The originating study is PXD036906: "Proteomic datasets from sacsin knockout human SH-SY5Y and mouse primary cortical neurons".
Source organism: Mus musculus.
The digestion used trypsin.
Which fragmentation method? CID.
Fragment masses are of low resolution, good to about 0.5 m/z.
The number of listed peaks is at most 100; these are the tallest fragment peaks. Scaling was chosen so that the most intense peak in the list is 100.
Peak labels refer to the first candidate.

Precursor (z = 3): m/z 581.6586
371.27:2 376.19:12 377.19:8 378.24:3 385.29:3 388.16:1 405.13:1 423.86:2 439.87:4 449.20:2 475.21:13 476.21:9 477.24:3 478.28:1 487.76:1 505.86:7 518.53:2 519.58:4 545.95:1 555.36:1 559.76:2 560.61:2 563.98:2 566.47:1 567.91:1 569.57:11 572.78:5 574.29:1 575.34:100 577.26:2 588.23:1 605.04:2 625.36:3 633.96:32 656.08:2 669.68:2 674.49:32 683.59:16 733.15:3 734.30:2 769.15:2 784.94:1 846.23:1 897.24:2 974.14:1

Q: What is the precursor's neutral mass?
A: M = (m/z − 1.00728) × 3 = 1741.954 Da.

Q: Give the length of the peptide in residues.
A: 13 amino acid residues.

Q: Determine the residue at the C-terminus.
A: R, that is, arginine.

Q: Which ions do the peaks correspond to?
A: b7++ = 505.86; b8++ = 569.57; y10++ = 572.78; parent-H2O+++ = 575.34; y5+ = 605.04; b9-H2O++ = 625.36; b9++ = 633.96; b4+ = 656.08; b10++ = 669.68; y6+ = 733.15; y6+ 13C = 734.30

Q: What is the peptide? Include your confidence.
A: (+229.16)-QLQGIQIQEAETR
P(correct): 0.99